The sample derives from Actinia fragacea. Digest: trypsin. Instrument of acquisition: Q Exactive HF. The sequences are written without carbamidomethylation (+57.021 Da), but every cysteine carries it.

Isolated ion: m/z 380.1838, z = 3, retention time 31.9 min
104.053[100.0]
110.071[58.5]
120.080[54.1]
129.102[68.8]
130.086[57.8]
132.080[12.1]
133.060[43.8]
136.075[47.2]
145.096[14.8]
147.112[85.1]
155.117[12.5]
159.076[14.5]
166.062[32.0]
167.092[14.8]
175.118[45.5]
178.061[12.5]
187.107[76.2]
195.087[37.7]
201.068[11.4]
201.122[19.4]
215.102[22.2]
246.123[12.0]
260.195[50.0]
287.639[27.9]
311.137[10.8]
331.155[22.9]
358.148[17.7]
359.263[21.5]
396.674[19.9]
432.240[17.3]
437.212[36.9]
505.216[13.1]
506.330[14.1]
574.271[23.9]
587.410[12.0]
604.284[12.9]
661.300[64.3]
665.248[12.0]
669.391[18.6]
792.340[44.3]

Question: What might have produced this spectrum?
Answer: DCGHYFVIK
Probability: 99%

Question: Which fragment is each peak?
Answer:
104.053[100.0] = ?
110.071[58.5] = H immonium
120.080[54.1] = F immonium
129.102[68.8] = y1-H2O
130.086[57.8] = y1-NH3
132.080[12.1] = ?
133.060[43.8] = ?
136.075[47.2] = Y immonium
145.096[14.8] = ?
147.112[85.1] = y1
155.117[12.5] = ?
159.076[14.5] = ?
166.062[32.0] = ?
167.092[14.8] = ?
175.118[45.5] = ?
178.061[12.5] = ?
187.107[76.2] = ?
195.087[37.7] = ?
201.068[11.4] = ?
201.122[19.4] = ?
215.102[22.2] = ?
246.123[12.0] = ?
260.195[50.0] = y2
287.639[27.9] = ?
311.137[10.8] = ?
331.155[22.9] = ?
358.148[17.7] = int GHY
359.263[21.5] = y3
396.674[19.9] = ?
432.240[17.3] = y7^2+
437.212[36.9] = ?
505.216[13.1] = int GHYF
506.330[14.1] = y4
574.271[23.9] = ?
587.410[12.0] = ?
604.284[12.9] = ?
661.300[64.3] = ?
665.248[12.0] = ?
669.391[18.6] = y5
792.340[44.3] = ?

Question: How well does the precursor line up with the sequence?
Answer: Compared with the calculated m/z (380.1832), the error amounts to +1.6 ppm.

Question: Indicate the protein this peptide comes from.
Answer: Cytochrome c oxidase subunit 5B, mitochondrial-like (LOC116293576, A0A6P8HW62, Actinia tenebrosa), residues 122 to 130.